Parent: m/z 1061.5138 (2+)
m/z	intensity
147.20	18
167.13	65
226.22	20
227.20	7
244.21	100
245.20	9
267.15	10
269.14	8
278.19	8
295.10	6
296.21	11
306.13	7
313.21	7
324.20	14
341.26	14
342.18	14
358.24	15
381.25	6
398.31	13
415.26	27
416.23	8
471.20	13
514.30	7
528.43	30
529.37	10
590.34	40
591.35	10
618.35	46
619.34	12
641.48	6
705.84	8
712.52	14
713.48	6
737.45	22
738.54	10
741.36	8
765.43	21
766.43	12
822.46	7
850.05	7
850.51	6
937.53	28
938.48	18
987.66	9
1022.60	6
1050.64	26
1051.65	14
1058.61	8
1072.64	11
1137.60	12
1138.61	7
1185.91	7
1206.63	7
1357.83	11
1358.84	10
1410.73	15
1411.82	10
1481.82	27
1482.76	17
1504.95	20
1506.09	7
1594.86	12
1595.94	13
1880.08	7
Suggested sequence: FFEH(cam)FGDLSSADAILGNPK (prob. 85%); else FFE(cam)HFGDLSSADAILGNPK (prob. 5%)
Modifications: carbamidomethylation on H4 | Formula: C97H140N24O30 | Calculated mass: 2121.0167 Da | Matched intensity: 78% | Observed mass: 2121.013 Da
Fragment ions under the best match:
147.20  y1
244.21  y2
358.24  y3
415.26  y4
528.43  y5
641.48  y6
712.52  y7
1072.64  y11
1185.91  y12
1357.83  y14
1504.95  y15
850.05  y16(2+)
295.10  b2
618.35  b4
765.43  b5
822.46  b6
937.53  b7
1050.64  b8
1137.60  b9
1410.73  b12
705.84  b12(2+)
1481.82  b13
741.36  b13(2+)
1594.86  b14
226.22  y2-H2O
341.26  y3-NH3
398.31  y4-NH3
278.19  b2-NH3
1206.63  b10-H2O
267.15  a2
590.34  a4
737.45  a5
1022.60  a8
416.23  y4 13C
529.37  y5 13C
619.34  b4 13C
713.48  y7 13C
766.43  b5 13C
938.48  b7 13C
1051.65  b8 13C
1138.61  b9 13C
1358.84  y14 13C
1411.82  b12 13C
1482.76  b13 13C
1506.09  y15 13C
1595.94  b14 13C

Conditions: Proteolysis was carried out with trypsin. Dissociation method: HCD. Fragments were measured at unit resolution, so match them within 0.5 m/z.